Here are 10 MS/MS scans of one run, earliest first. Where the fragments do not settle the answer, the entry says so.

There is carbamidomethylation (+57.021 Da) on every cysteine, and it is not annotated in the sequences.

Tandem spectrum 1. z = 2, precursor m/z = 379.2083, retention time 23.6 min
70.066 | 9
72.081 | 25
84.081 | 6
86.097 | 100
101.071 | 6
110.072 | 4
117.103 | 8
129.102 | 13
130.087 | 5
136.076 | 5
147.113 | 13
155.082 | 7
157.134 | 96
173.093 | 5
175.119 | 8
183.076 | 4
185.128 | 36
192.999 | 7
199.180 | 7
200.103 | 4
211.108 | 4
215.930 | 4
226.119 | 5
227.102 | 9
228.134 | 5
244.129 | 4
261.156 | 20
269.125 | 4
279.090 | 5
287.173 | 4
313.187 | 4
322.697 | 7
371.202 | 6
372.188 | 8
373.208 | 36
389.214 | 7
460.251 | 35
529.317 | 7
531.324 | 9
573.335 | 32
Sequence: no reliable match

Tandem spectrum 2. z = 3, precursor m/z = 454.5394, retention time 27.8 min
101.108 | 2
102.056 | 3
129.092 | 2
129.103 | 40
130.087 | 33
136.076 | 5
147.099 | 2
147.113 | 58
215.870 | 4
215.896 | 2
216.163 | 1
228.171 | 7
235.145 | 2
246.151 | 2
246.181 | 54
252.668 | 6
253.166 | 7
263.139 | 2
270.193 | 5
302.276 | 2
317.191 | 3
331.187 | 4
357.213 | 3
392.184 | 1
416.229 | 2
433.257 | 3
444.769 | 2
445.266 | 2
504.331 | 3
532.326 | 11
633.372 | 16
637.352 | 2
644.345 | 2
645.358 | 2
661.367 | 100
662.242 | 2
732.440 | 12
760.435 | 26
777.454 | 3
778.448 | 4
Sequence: none found
Part of the spectrum fits: LRYVEVK, 2+, precursor 453.77. Ions: y1 147.113 | y2 246.181 | b2 270.193 | b3 433.257 | b4 532.326 | y5 637.352 | b5 661.367 | b6 760.435

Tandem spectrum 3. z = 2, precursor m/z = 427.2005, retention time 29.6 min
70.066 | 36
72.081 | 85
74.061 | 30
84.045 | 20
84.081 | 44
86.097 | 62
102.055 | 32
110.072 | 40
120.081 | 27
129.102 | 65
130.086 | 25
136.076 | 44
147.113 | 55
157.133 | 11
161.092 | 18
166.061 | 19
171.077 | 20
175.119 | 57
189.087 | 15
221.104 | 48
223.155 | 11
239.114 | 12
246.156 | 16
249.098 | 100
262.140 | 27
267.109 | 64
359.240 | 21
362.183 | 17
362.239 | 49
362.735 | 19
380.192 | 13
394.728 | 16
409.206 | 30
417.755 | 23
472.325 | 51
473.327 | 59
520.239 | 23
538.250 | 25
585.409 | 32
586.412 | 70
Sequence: ESVEFDK
Confidence in the match: 80%
Assignments: imm(V) 72.081 | imm(E-H2O) 84.045 | imm(K-NH3) 84.081 | a1 102.055 | imm(F) 120.081 | y1-H2O 129.102 | y1-NH3 130.086 | y1 147.113 | a2 189.087 | y2 262.140 | y3 409.206 | y4-H2O 520.239 | y4 538.250

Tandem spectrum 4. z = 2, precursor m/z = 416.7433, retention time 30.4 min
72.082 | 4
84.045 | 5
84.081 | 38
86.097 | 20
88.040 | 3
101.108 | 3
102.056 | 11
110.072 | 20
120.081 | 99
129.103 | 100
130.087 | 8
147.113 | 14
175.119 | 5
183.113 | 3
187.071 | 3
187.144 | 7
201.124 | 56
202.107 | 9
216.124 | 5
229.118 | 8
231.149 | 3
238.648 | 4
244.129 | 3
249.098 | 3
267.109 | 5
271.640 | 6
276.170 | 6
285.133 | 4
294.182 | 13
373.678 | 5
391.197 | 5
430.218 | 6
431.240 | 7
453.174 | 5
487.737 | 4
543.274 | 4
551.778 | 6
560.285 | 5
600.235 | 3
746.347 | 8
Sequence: unassigned

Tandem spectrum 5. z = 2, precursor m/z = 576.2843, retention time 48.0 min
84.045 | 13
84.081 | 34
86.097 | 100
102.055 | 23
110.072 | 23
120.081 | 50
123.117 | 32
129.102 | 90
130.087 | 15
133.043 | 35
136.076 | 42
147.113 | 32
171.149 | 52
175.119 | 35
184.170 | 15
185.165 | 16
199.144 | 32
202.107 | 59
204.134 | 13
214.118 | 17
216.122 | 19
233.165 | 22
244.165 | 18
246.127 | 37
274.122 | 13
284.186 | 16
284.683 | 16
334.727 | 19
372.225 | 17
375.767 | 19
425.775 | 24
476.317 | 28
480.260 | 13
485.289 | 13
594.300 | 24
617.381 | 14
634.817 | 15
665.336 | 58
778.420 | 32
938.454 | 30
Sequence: GGVCLANGFTR
Confidence in the match: 95%
Molecular formula: C48H78N16O15S | Taxon: Ectocarpus siliculosus | Order not shown by the fragments: G1-V3, G8-T10
Assignments: imm(L/I) 86.097 | imm(F) 120.081 | imm(C(cam)) 133.043 | y1 175.119 | b3 214.118 | y4 480.260 | y5 594.300 | y6 665.336 | y7 778.420 | y8 938.454

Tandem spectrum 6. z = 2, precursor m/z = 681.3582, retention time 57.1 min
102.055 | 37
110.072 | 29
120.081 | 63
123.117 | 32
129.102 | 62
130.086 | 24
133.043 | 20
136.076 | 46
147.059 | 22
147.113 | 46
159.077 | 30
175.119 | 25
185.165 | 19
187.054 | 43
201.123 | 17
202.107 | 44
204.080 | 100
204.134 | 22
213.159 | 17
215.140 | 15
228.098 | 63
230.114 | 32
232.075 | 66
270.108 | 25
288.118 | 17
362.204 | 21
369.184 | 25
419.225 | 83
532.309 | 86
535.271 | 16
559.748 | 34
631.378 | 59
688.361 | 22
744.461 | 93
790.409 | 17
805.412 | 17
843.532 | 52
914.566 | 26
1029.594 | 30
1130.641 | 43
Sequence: none found

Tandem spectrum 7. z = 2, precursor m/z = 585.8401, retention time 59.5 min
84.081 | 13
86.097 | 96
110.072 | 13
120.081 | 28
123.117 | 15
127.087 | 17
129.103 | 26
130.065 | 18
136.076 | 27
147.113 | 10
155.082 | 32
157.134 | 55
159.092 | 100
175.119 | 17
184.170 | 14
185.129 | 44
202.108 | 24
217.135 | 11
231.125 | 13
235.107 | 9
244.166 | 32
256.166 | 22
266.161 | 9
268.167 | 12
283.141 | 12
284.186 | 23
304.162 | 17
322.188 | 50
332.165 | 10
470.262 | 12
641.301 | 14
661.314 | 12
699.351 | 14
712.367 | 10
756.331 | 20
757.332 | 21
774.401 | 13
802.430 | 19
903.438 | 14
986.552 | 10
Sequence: LAAVARERER
Confidence in the match: 50%
Assignments: imm(L/I) 86.097 | a2 157.134 | y1 175.119 | b2 185.129 | b3 256.166 | y2 304.162 | y8 986.552

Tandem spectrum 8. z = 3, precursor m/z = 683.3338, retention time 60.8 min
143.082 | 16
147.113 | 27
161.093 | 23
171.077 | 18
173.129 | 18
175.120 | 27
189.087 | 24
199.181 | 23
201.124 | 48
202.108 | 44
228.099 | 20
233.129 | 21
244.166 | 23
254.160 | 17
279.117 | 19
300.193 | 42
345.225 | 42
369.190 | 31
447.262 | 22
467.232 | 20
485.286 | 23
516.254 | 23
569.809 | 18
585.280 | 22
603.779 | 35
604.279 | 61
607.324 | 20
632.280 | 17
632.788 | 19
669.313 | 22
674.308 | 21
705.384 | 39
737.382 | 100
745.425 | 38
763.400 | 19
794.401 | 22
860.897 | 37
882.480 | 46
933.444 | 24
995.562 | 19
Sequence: unknown

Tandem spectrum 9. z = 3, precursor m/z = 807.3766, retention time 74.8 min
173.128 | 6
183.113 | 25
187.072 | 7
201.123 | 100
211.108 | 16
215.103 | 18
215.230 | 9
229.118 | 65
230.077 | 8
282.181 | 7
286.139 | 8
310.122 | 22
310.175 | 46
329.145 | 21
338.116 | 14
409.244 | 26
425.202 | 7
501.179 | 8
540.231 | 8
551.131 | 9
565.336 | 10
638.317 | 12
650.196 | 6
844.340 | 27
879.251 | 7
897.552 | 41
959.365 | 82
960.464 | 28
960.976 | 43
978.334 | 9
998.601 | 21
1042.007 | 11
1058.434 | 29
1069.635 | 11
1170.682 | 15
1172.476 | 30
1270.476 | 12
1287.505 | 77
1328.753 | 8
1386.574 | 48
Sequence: no peptide assigned

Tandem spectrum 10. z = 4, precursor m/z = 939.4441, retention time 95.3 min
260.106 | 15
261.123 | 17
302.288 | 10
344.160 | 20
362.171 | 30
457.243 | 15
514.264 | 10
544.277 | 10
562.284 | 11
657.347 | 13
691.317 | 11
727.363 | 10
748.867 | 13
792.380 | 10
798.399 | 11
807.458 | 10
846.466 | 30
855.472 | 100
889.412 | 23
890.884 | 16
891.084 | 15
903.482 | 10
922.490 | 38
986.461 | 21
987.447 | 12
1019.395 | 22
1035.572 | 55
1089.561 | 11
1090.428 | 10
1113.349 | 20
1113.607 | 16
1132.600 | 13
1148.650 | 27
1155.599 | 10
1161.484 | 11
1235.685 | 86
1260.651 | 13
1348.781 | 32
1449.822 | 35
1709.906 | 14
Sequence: no peptide assigned

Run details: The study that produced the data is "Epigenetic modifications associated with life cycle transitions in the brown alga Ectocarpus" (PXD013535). The sample was sourced from Ectocarpus siliculosus. The study surveys histone post-translational modifications in the brown alga Ectocarpus by mass spectrometry of gel-purified histones. It combines this census with ChIP-seq and RNA-seq of sporophyte and gametophyte generations to relate histone marks to generation-biased gene expression. The deposited runs are identification runs. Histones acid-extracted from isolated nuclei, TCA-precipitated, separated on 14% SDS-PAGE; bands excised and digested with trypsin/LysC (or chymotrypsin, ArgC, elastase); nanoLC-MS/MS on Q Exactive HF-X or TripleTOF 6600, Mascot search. Sample details: strain: Ec32; material: histones from isolated nuclei; extract: acid-extracted histones, SDS-PAGE gel band, protease digest. Digested with trypsin. The instrument in this experiment was Q Exactive HF-X; ions were fragmented by HCD.